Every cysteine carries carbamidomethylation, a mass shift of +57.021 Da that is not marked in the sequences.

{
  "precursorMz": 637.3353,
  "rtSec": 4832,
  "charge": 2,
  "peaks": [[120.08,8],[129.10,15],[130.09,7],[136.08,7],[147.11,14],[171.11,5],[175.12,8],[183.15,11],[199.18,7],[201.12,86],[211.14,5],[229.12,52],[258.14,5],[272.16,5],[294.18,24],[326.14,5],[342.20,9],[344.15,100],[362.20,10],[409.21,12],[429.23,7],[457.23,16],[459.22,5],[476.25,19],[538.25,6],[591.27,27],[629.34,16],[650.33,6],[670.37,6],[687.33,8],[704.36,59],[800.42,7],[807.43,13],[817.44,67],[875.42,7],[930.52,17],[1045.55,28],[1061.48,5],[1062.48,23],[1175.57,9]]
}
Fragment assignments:
mz,ion
147.11,y1
362.20,y3
476.25,y4
591.27,y5
704.36,y6
817.44,y7
930.52,y8
1045.55,y9
229.12,b2
344.15,b3
457.23,b4
129.10,y1-H2O
130.09,y1-NH3
258.14,y2-NH3
459.22,y4-NH3
687.33,y6-NH3
800.42,y7-NH3
326.14,b3-H2O
201.12,a2
429.23,a4
342.20,int. LDI
Candidates, best first:
#1 DLDIILDNSQK [99%]
Modifications: none | Elemental formula: C54H92N14O21 | Error: -0.1 ppm | Intensity explained: 76% | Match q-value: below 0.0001 | Neutral mass: 1272.656 Da | Residues the ladder does not order: D1-L2, S9-Q10

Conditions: Digest: trypsin. Acquisition instrument: Orbitrap Fusion Lumos.